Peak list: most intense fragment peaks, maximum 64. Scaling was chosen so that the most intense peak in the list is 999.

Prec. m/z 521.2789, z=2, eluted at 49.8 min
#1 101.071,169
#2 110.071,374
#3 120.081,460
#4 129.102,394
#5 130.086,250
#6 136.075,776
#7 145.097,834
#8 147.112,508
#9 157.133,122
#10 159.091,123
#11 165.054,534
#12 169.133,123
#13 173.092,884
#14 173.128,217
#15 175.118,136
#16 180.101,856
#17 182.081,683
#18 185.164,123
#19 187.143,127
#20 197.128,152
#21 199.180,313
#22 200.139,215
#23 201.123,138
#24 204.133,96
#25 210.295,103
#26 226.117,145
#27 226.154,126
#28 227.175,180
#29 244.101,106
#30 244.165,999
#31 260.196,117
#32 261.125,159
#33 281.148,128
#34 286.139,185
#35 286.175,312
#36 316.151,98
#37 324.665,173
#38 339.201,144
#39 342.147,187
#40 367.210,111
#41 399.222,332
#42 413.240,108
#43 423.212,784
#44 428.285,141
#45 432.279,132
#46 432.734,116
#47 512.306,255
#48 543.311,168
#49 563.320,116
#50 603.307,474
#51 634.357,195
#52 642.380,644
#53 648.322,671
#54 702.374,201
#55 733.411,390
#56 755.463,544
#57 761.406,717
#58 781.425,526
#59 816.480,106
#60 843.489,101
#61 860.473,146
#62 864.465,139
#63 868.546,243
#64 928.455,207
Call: IM[Oxidation]FAMTAIK, probability 90%
Elemental formula: C47H80N10O12S2
Calculated monoisotopic mass: 1040.5399 Da
Precursor mass error: +3.2 ppm
Share of listed intensity explained: 17%
Backbone bonds with an ion: 7 of 8
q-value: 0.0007
From protein: Small ribosomal subunit protein uS13 (LOC116300701, A0A6P8IFF3)
Residues: 26-34
Precursor neutral mass: 1040.543 Da
Residues the ladder does not order: T6-A7
What each peak is: [(781.425, "y7"), (147.112, "y1"), (120.081, "F immonium"), (129.102, "y1-H2O"), (130.086, "y1-NH3"), (928.455, "y8"), (634.357, "y6"), (261.125, "b2"), (197.128, "b2-CH4SO"), (864.465, "y8-CH4SO"), (432.279, "y4"), (260.196, "y2"), (563.320, "y5")]

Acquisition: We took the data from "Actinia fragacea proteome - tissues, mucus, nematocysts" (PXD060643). Origin (species): Actinia fragacea. The sample: material: nematocysts; extract: SDT buffer protein extract, trypsin digest. Digested with trypsin. Recorded on Q Exactive HF.